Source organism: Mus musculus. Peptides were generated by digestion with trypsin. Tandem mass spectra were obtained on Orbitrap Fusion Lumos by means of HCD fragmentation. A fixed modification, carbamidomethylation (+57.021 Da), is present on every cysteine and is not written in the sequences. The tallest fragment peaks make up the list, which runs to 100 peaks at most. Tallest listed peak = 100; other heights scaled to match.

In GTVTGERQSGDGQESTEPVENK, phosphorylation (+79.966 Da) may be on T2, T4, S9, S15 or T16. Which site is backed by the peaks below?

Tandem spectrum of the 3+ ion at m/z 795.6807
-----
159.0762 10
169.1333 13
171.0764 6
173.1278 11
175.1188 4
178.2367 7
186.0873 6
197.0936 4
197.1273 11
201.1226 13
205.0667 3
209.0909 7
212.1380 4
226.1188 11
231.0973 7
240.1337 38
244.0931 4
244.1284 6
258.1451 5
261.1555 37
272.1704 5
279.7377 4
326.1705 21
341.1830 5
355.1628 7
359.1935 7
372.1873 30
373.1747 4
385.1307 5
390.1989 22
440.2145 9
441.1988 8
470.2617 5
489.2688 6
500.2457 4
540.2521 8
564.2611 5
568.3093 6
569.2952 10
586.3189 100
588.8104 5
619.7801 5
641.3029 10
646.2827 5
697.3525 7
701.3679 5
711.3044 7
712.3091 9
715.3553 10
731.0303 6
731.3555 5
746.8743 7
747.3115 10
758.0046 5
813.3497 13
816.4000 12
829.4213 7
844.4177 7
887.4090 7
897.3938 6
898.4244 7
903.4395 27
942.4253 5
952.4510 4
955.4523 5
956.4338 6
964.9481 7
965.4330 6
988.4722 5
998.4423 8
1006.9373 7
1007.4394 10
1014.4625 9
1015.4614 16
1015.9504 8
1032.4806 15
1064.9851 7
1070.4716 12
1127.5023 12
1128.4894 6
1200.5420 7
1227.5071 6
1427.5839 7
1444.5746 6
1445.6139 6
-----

Placement on S9 fits b4 at 359.1935, b7 at 701.3679 and b8 at 829.4213; placement on T4 does not. The ion evidence from y8 at 903.4395 and y9 at 1032.4806 matches a modified S9 and not a modification on S15. Judged by b2 at 159.0762, b4 at 359.1935 and b8 at 829.4213, the fit is to S9 and not to T2. With the modification at S9, the peptide reads GTVTGERQS(+79.97)GDGQESTEPVENK.

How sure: secure
Ions assigned:
ion	m/z
b2	159.0762
int. PV-CO	169.1333
int. TV-CO	173.1278
int. GQ	186.0873
int. PV	197.1273
int. TV	201.1226
int. TE	231.0973
b3-H2O	240.1337
int. EN	244.0931
y2-NH3	244.1284
b3	258.1451
y2	261.1555
int. EPV	326.1705
b4-H2O	341.1830
b4	359.1935
y3-H2O	372.1873
y3-NH3	373.1747
y3	390.1989
int. PVEN	440.2145
y4	489.2688
b12-H3PO4++	564.2611
y5-H2O	568.3093
y5-NH3	569.2952
y5	586.3189
y6-H2O	697.3525
b7	701.3679
y6	715.3553
y7	816.4000
b8	829.4213
b9-H3PO4	898.4244
y8	903.4395
b10-H3PO4	955.4523
y18-H3PO4++	964.9481
y9-H2O	1014.4625
y9-NH3	1015.4614
y9	1032.4806
y20-H3PO4++	1064.9851
b11-H3PO4	1070.4716
b12-H3PO4	1127.5023
y11-NH3	1200.5420